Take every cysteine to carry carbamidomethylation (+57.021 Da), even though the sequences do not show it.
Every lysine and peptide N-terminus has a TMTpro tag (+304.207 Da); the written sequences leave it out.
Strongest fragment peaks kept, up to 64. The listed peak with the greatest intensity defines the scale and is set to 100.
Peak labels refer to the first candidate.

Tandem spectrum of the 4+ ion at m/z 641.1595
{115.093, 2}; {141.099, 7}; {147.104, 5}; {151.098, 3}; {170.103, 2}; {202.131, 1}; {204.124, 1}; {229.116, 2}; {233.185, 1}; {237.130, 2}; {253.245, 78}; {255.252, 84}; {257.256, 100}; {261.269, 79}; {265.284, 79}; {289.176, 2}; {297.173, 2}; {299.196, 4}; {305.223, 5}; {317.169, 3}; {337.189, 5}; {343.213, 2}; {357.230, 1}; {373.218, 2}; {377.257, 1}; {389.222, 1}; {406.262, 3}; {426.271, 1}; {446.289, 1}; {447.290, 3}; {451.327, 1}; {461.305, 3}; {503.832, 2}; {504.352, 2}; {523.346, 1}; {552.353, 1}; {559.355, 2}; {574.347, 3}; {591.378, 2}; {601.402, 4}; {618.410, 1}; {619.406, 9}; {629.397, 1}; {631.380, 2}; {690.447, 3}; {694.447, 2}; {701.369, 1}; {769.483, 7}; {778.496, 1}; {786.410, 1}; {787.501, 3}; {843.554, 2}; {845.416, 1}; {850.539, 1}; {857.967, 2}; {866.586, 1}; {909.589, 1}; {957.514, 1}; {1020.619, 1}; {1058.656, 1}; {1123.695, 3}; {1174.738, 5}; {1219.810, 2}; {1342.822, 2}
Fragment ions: b1 at 406.262; y1 at 451.327; b4^2 at 503.832; b5^2 at 552.353; b3 at 574.347; y3-H2O at 601.402; y3 at 619.406; y4 at 690.447; y8^2 at 694.447; y10^2 at 778.496; y5 at 787.501; b6 at 1174.738; y6 at 1219.810; b8 at 1342.822
Peptide candidates:
1) TPAKPAPAKPAPAK - 90%
Modified residues: only the fixed ones | Calculated monoisotopic mass: 2560.6211 Da | Precursor mass error: -4.8 ppm | Measured neutral mass: 2560.609 Da

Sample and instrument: Organism(s): Cricetulus griseus. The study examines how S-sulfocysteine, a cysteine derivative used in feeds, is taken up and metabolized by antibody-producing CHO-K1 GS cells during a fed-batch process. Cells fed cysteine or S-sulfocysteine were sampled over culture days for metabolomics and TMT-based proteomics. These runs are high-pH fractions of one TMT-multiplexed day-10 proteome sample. Conditions of this sample: run type: fraction series; strain: CHO-K1 GS; material: cells; extract: tryptic peptides, high pH reversed-phase fraction; fraction: fraction 4. Protease: trypsin. Note that the instrument was timsTOF Pro.